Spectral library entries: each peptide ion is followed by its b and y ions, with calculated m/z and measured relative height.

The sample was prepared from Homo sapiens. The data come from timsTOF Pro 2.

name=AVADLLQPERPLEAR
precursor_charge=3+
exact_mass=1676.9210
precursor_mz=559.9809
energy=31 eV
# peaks
- [246.156 16] "y2+"
- [371.222 31] "y6++"
- [484.270 43] "y8++"
- [548.299 33] "y9++"
- [585.336 34] "y5+"
- [604.841 34] "y10++"
- [661.383 27] "y11++"
- [718.896 25] "y12++"
- [752.412 26] "b14++"
- [754.415 100] "y13++"
- [803.949 24] "y14++"
- [967.532 11] "y8+"

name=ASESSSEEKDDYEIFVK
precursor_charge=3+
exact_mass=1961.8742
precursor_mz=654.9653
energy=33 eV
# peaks
- [393.250 100] "y3+"
- [506.334 72] "y4+"
- [578.798 32] "y9++"
- [635.376 65] "y5+"
- [643.319 100] "y10++"
- [664.760 81] "b12++"
- [678.258 45] "b7+"
- [729.281 88] "b13++"
- [751.357 66] "y12++"
- [794.872 89] "y13++"
- [798.440 53] "y6+"
- [838.388 76] "y14++"
- [902.910 53] "y15++"
- [913.467 62] "y7+"
- [946.426 93] "y16++"
- [1028.494 35] "y8+"
- [1156.589 16] "y9+"
- [1285.631 30] "y10+"
- [1457.555 38] "b13+"

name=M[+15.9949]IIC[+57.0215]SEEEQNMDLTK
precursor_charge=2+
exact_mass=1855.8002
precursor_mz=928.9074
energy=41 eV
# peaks
- [248.160 62] "y2+"
- [361.245 75] "y3+"
- [374.211 100] "b3+"
- [476.271 30] "y4+"
- [534.241 75] "b4+"
- [607.312 62] "y5+"
- [621.273 57] "b5+"
- [721.355 43] "y6+"
- [750.316 32] "b6+"
- [849.413 40] "y7+"
- [879.359 41] "b7+"
- [1008.401 31] "b8+"
- [1107.499 42] "y9+"
- [1323.573 20] "y11+"
- [1483.604 41] "y12+"
- [1596.688 30] "y13+"

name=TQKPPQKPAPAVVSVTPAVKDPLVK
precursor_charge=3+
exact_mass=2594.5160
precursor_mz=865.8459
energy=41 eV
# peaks
- [230.114 62] "b2+"
- [358.208 52] "b3+"
- [455.261 51] "b4+"
- [456.318 64] "y4+"
- [483.803 87] "y9++"
- [534.327 97] "y10++"
- [571.345 50] "y5+"
- [572.827 77] "b11++"
- [622.362 74] "b12++"
- [627.377 97] "y12++"
- [671.896 42] "b13++"
- [676.911 100] "y13++"
- [680.373 70] "b6+"
- [699.440 58] "y6+"
- [715.412 69] "b14++"
- [764.946 73] "b15++"
- [808.468 78] "b7+"
- [815.470 64] "b16++"
- [869.545 20] "y8+"
- [894.535 59] "y18++"
- [958.583 63] "y19++"
- [966.598 65] "y9+"
- [1067.646 43] "y10+"
- [1070.610 50] "b21++"
- [1071.138 61] "y21++"
- [1119.665 83] "y22++"
- [1166.714 50] "y11+"
- [1243.716 34] "b12+"
- [1247.741 72] "y24++"
- [1253.746 38] "y12+"
- [1528.885 11] "b15+"

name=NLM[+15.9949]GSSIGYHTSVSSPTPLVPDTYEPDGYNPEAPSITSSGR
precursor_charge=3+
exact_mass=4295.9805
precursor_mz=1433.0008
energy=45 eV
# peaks
- [406.204 54] "y4+"
- [507.252 76] "y5+"
- [719.339 48] "b7+"
- [804.421 22] "y8+"
- [973.470 56] "b19++"
- [1023.004 88] "b20++"
- [1101.553 47] "y11+"
- [1127.001 38] "y21++"
- [1176.535 37] "y22++"
- [1177.531 62] "b11+"
- [1215.596 12] "y12+"
- [1435.681 100] "y14+"
- [1598.724 42] "b30++"

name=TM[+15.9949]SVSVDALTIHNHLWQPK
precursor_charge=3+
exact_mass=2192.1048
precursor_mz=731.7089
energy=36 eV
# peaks
- [244.166 37] "y2+"
- [249.090 38] "b2+"
- [336.122 28] "b3+"
- [435.191 22] "b4+"
- [461.748 56] "y7++"
- [522.223 56] "b5+"
- [530.278 73] "y8++"
- [558.303 53] "y4+"
- [586.820 76] "y9++"
- [637.344 47] "y10++"
- [671.388 47] "y5+"
- [729.404 12] "y12++"
- [761.870 54] "b14++"
- [786.918 46] "y13++"
- [807.355 23] "b8+"
- [808.446 41] "y6+"
- [836.452 47] "y14++"
- [879.968 100] "y15++"
- [922.489 43] "y7+"
- [929.502 34] "y16++"
- [973.018 63] "y17++"
- [1059.548 11] "y8+"
- [1172.632 39] "y9+"

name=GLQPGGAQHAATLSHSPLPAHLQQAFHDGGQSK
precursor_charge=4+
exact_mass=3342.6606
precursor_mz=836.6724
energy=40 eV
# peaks
- [299.171 87] "b3+"
- [396.224 77] "b4+"
- [419.225 65] "y4+"
- [510.267 41] "b6+"
- [581.304 73] "b7+"
- [591.273 64] "y6+"
- [709.363 60] "b8+"
- [713.863 76] "b15++"
- [728.332 100] "y7+"
- [757.379 68] "b16++"
- [762.371 86] "y14++"
- [810.898 98] "y15++"
- [862.447 49] "b18++"
- [875.401 41] "y8+"
- [915.966 72] "y17++"
- [946.438 34] "y9+"
- [959.482 86] "y18++"
- [1015.022 7] "b21++"
- [1315.639 61] "y12+"

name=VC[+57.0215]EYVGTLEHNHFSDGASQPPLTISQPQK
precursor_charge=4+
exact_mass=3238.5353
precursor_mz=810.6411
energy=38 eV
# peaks
- [260.106 33] "b2+"
- [275.171 21] "y2+"
- [372.224 36] "y3+"
- [389.149 14] "b3+"
- [506.295 40] "y9++"
- [552.212 16] "b4+"
- [554.822 100] "y10++"
- [587.315 29] "y5+"
- [618.851 5] "y11++"
- [662.367 23] "y12++"
- [700.399 29] "y6+"
- [708.302 21] "b6+"
- [801.446 27] "y7+"
- [914.531 21] "y8+"
- [922.434 13] "b8+"
- [1011.583 15] "y9+"
- [1066.461 32] "b19++"
- [1108.636 15] "y10+"
- [1188.535 26] "b10+"

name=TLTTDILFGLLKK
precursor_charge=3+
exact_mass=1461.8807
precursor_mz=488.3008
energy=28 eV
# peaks
- [215.139 64] "b2+"
- [532.261 39] "b5+"
- [624.882 60] "y11++"
- [705.466 100] "y6+"
- [818.550 46] "y7+"

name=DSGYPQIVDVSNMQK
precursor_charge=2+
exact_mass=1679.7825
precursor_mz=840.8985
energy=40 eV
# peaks
- [406.212 35] "y3+"
- [423.151 100] "b4+"
- [520.204 66] "b5+"
- [520.255 27] "y4+"
- [607.287 61] "y5+"
- [648.262 58] "b6+"
- [706.355 40] "y6+"
- [761.346 34] "b7+"
- [821.382 45] "y7+"
- [860.415 36] "b8+"
- [920.451 51] "y8+"
- [1033.535 35] "y9+"
- [1074.510 39] "b10+"
- [1161.593 37] "y10+"
- [1258.646 26] "y11+"

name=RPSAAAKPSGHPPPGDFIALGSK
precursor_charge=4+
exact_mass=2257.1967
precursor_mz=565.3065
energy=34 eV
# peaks
- [291.166 52] "y3+"
- [404.250 43] "y4+"
- [462.257 87] "b10++"
- [502.774 75] "y10++"
- [530.786 53] "b11++"
- [554.305 26] "b6+"
- [599.827 100] "y12++"
- [682.399 40] "b7+"
- [735.440 42] "y7+"
- [866.484 48] "b9+"
- [888.476 79] "y18++"
- [907.488 44] "y9+"
- [1004.541 63] "y10+"
- [1198.647 35] "y12+"

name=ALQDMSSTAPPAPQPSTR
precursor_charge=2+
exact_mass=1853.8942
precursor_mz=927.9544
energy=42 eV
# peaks
- [428.214 40] "b4+"
- [460.251 88] "y4+"
- [559.254 42] "b5+"
- [646.286 53] "b6+"
- [685.363 48] "y6+"
- [733.319 23] "b7+"
- [756.400 40] "y7+"
- [834.366 43] "b8+"
- [853.453 36] "y8+"
- [905.403 33] "b9+"
- [950.505 100] "y9+"
- [1002.456 38] "b10+"
- [1021.543 38] "y10+"
- [1122.590 36] "y11+"
- [1209.622 52] "y12+"
- [1296.654 32] "y13+"

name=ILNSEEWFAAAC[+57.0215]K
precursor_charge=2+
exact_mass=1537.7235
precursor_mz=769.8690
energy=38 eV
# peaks
- [307.143 27] "y2+"
- [341.218 23] "b3+"
- [378.181 26] "y3+"
- [428.250 27] "b4+"
- [449.218 47] "y4+"
- [520.255 61] "y5+"
- [557.293 19] "b5+"
- [667.323 100] "y6+"
- [686.336 27] "b6+"
- [853.403 29] "y7+"
- [872.415 24] "b7+"
- [982.445 26] "y8+"
- [1019.483 11] "b8+"
- [1090.520 11] "b9+"
- [1111.488 27] "y9+"
- [1161.557 11] "b10+"
- [1198.520 12] "y10+"
- [1312.563 14] "y11+"
- [1425.647 15] "y12+"

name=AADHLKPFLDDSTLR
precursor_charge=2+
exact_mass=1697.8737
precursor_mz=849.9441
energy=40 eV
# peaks
- [395.167 76] "b4+"
- [476.283 98] "y4+"
- [508.251 66] "b5+"
- [591.310 50] "y5+"
- [636.346 100] "b6+"
- [706.337 51] "y6+"
- [819.421 71] "y7+"
- [1063.542 58] "y9+"
- [1108.579 80] "b10+"
- [1191.637 62] "y10+"
- [1223.605 19] "b11+"